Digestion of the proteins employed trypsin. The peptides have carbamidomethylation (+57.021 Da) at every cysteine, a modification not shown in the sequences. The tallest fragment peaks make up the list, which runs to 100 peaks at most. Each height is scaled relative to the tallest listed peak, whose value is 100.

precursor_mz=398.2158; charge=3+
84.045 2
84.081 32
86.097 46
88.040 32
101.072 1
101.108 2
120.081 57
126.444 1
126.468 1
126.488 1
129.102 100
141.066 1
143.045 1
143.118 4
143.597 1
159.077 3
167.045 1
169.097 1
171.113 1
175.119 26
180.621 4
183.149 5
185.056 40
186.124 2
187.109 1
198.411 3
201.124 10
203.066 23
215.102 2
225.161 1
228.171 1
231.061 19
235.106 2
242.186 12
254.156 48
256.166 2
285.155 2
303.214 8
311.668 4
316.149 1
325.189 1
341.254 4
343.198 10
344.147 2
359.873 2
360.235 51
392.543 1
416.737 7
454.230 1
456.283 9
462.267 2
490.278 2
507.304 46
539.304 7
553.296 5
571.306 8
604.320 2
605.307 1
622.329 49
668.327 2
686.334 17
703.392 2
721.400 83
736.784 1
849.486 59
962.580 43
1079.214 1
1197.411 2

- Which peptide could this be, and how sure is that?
  * DDLKVDFGKR | 99%

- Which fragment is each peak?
  175.119 y1; 303.214 y2; 360.235 y3; 180.621 y3^2+; 507.304 y4; 254.156 y4^2+; 622.329 y5; 311.668 y5^2+; 721.400 y6; 849.486 y7; 962.580 y8; 539.304 y9^2+; 359.873 y9^3+; 231.061 b2; 344.147 b3; 571.306 b5; 686.334 b6; 143.597 y2-NH3^2+; 490.278 y4-NH3; 604.320 y5-H2O; 605.307 y5-NH3; 703.392 y6-H2O; 416.737 y7-NH3^2+; 454.230 b4-H2O; 553.296 b5-H2O; 668.327 b6-H2O; 88.040 a1; 203.066 a2; 316.149 a3; 392.543 p-NH3^3+; 186.124 internal-GK; 187.109 internal-VD-CO; 215.102 internal-VD; 228.171 internal-KV; 242.186 internal-LK; 341.254 internal-LKV; 343.198 internal-KVD; 456.283 internal-DLKV; 84.081 imm. K-NH3; 86.097 imm. L/I; 101.108 imm. K; 120.081 imm. F